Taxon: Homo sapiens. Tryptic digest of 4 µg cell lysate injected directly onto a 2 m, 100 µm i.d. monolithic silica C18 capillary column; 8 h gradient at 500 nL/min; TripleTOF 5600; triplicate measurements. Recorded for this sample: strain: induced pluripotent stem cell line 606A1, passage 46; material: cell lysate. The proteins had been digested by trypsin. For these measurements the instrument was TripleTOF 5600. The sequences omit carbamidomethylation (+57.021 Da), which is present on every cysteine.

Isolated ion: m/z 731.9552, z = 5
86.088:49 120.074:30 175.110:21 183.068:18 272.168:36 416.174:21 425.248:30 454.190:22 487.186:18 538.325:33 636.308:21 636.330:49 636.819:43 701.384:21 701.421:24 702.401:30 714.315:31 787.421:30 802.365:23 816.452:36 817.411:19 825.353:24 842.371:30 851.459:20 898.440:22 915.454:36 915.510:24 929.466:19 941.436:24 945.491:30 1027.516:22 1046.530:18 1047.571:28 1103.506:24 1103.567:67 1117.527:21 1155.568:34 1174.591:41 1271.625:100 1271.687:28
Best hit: [Acetyl]-SAIQNLHSFDPFADASKGDDLLPAGTEDYIHIR
Conf.: low, 55%
Observed mass: 3654.740 Da
Assignments: 636.330 (y11++); 701.421 (y5); 816.452 (y6); 945.491 (y7); 1027.516 (y19-NH3++); 1046.530 (y8); 1103.567 (y9); 1155.568 (b10); 1174.591 (y10); 1271.625 (y11)